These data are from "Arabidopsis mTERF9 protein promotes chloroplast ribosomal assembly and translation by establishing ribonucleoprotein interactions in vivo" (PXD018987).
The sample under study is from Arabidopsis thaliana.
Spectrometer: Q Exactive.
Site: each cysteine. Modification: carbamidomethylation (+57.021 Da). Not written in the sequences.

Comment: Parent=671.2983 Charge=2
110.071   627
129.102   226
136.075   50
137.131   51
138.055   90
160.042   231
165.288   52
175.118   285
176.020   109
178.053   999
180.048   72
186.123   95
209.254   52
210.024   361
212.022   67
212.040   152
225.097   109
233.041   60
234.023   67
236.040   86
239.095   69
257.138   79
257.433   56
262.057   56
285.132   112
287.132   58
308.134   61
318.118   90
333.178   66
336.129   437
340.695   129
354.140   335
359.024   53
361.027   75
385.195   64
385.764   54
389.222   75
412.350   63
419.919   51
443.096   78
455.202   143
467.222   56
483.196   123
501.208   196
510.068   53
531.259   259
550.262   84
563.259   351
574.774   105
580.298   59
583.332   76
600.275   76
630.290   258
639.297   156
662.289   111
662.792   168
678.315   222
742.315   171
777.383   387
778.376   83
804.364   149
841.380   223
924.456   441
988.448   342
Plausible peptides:
1. ESHFVQM[Oxidation]YER (99%)
Mods: oxidation on M7; Theoretical neutral mass: 1340.5819 Da; Intensity explained: 51%; Taxon: Arabidopsis thaliana
What each peak is:
imm(H)	110.071
y7-CH4SO	924.456
b3-H2O	336.129
y6-CH4SO	777.383
y8^2	563.259
y7	988.448
b3	354.140
y1	175.118
y8-CH4SO^2	531.259
y6	841.380
y5-CH4SO	678.315
b4	501.208
y5	742.315
precursor-H2O^2 isotope	662.792
precursor-CH4SO^2	639.297
b4-H2O	483.196
precursor-H2O^2	662.289
y4-CH4SO	550.262
y6-CH4SO isotope	778.376
b5	600.275
y2-NH3	287.132
y3	467.222
imm(Y)	136.075